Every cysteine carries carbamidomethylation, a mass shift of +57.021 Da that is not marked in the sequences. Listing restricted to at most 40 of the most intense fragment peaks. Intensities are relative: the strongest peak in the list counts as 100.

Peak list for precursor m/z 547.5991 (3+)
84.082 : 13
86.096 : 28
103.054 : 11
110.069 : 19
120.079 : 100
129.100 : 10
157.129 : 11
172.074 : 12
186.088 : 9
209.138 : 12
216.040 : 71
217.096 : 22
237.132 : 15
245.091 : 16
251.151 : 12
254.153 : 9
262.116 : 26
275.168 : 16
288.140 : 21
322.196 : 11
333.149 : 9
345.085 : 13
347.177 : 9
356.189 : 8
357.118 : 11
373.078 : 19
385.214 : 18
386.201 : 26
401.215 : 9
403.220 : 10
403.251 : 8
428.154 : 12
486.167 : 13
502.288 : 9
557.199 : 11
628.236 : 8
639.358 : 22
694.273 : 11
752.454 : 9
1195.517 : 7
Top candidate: FNALY(+79.97)EAIHVQGAK 75%
Neutral mass: 1639.775 Da
Identified fragments:
120.08  imm(F)
216.04  imm(Y(ph))
86.10  imm(L/I)
262.12  b2
386.20  y4-NH3
639.36  y6
110.07  imm(H)
245.09  b2-NH3
275.17  y3
486.17  LY(+79.97)E internal
84.08  imm(K-NH3)
557.20  ALY(+79.97)E internal
752.45  y7

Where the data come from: Sample species: Klebsiella pneumoniae. Sample conditions: extract: phosphopeptide enrichment. The proteins underwent trypsin digestion. The data come from TripleTOF 5600.